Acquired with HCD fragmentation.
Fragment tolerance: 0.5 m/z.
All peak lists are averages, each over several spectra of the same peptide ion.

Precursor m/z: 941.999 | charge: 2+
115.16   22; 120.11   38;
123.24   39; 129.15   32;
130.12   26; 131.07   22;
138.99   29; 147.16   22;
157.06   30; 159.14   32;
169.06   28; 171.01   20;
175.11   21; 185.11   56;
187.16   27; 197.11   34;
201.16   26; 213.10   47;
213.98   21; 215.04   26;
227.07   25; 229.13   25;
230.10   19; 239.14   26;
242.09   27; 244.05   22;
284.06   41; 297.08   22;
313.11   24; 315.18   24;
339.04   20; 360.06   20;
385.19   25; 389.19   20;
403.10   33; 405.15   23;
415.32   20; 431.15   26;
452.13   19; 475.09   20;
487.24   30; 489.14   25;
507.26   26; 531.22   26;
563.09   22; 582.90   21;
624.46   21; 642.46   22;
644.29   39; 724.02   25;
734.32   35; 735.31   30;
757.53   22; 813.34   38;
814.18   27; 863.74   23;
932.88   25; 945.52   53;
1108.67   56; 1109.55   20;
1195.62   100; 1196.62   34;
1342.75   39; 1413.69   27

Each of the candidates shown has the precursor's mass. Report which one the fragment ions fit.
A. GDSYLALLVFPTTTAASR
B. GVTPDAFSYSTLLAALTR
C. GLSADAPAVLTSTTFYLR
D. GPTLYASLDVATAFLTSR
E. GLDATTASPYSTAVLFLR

Select B (GVTPDAFSYSTLLAALTR). Matches among the b and y ions: 2 for A, 13 for B, 3 for C, 3 for D and 3 for E.

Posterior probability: 0.99
Fragment annotation: {"1195.62": "y11", "1108.67": "y10", "945.52": "y9", "1342.75": "y12", "644.29": "y6", "120.11": "imm. F", "813.34": "y15++", "1196.62": "y11 isotope", "129.15": "a2", "157.06": "b2", "138.99": "b2-H2O", "1413.69": "y13", "531.22": "y5", "932.88": "parent-H2O++", "757.53": "y7", "175.11": "y1", "1109.55": "y10 isotope", "389.19": "y3", "452.13": "b5-H2O"}